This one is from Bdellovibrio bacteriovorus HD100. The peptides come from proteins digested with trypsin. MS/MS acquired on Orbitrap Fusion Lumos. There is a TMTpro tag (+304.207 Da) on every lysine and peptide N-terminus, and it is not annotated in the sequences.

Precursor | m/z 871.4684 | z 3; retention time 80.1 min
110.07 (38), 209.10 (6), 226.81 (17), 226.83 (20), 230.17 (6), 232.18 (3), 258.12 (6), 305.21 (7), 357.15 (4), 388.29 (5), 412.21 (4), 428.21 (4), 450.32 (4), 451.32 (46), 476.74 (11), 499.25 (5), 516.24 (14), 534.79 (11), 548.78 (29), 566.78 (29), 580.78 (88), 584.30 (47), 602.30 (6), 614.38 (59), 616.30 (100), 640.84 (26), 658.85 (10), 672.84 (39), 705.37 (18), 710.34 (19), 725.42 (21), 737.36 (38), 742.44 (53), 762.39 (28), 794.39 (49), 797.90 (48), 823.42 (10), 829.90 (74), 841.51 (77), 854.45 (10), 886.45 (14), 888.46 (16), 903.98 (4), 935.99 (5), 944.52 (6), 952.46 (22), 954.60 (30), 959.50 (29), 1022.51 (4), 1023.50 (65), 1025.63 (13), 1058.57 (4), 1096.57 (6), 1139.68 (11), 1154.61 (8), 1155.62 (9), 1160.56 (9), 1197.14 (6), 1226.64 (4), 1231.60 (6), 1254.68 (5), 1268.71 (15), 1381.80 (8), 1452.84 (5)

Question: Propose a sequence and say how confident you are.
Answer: M[Oxidation]EELEAHAIENAIVQYK
Estimated confidence: very high, 99%
Other possibilities: -

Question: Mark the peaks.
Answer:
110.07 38 imm. H
209.10 6 internal AH
226.81 17 none
226.83 20 none
230.17 6 none
232.18 3 none
258.12 6 none
305.21 7 intact tag
357.15 4 none
388.29 5 none
412.21 4 none
428.21 4 internal AIEN
450.32 4 none
451.32 46 y1
476.74 11 none
499.25 5 none
516.24 14 none
534.79 11 none
548.78 29 none
566.78 29 none
580.78 88 b7^2
584.30 47 none
602.30 6 none
614.38 59 y2
616.30 100 b8^2
640.84 26 none
658.85 10 none
672.84 39 b9^2
705.37 18 none
710.34 19 b3
725.42 21 y3-NH3
737.36 38 b10^2
742.44 53 y3
762.39 28 none
794.39 49 b11^2
797.90 48 none
823.42 10 b4
829.90 74 b12^2
841.51 77 y4
854.45 10 none
886.45 14 b13^2
888.46 16 b5-CH4SO
903.98 4 none
935.99 5 b14^2
944.52 6 none
952.46 22 b5
954.60 30 y5
959.50 29 b6-CH4SO
1022.51 4 none
1023.50 65 b6
1025.63 13 y6
1058.57 4 none
1096.57 6 b7-CH4SO
1139.68 11 y7
1154.61 8 none
1155.62 9 none
1160.56 9 b7
1197.14 6 none
1226.64 4 none
1231.60 6 b8
1254.68 5 none
1268.71 15 y8
1381.80 8 y9
1452.84 5 y10